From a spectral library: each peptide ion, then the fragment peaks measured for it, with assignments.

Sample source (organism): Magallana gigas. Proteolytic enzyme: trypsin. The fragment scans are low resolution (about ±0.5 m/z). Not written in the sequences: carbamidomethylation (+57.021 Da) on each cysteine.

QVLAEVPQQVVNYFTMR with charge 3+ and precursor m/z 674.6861
343.38	19	?
354.26	14	?
407.39	34	y3
459.39	42	?
488.51	14	b9-H2O++
497.46	27	b9++
524.36	18	b5-NH3
538.00	32	b10-H2O++
547.05	71	b10++
554.34	30	y4
596.58	25	b11++
602.76	12	?
603.56	26	?
622.53	22	?
623.52	24	?
626.55	22	?
627.45	12	?
630.56	18	?
633.44	13	?
640.43	61	b6
641.37	17	b6 iso1
647.53	17	?
653.64	27	b12++
656.47	42	?
657.45	41	?
658.41	19	?
662.78	100	?
663.51	30	?
665.73	71	?
666.53	27	?
692.12	91	y11++
708.66	17	?
717.49	25	y5
725.82	16	?
734.84	34	b13++
735.46	22	?
741.69	33	y12++
757.55	15	?
758.64	13	?
762.74	15	?
764.86	14	?
765.62	23	?
776.66	16	?
799.68	15	b14-H2O++
805.91	17	y13++
806.59	17	?
808.73	41	b14++
830.71	22	?
831.49	60	y6
832.60	29	y6 iso1
855.73	14	?
858.83	12	?
904.19	71	?
905.11	24	?
912.20	16	?
914.64	12	?
930.52	57	y7
931.53	25	y7 iso1
993.62	13	b9
1005.53	21	?
1006.52	15	?
1029.53	18	y8
1104.57	23	?
1105.57	18	?
Probability: 99%

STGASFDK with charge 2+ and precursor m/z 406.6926
129.16	1	?
130.15	1	?
143.12	2	?
147.14	3	y1
161.11	2	a2
189.10	7	b2
196.15	2	?
233.23	1	?
244.25	2	?
261.22	2	?
288.20	1	?
314.07	1	?
317.30	2	b4
349.13	1	?
350.02	1	?
350.98	1	?
358.44	2	?
363.42	1	?
371.47	1	?
373.54	1	?
374.47	1	?
375.59	3	?
380.12	1	?
383.99	1	?
386.27	1	?
388.14	3	?
389.13	8	?
390.00	2	?
391.23	2	?
394.15	1	?
395.03	5	?
397.66	100	p-H2O++
398.41	16	?
399.99	4	?
400.67	2	?
401.59	2	?
435.29	1	?
453.45	3	?
480.39	1	?
487.62	1	?
488.90	4	?
496.27	3	y4
498.25	2	?
502.98	8	?
504.05	2	?
553.41	3	?
559.16	2	?
559.92	2	?
567.34	1	?
589.38	3	?
624.35	35	y6
625.29	3	y6 iso1
639.35	1	?
666.36	1	?
667.40	1	?
685.48	1	?
Probability: 98%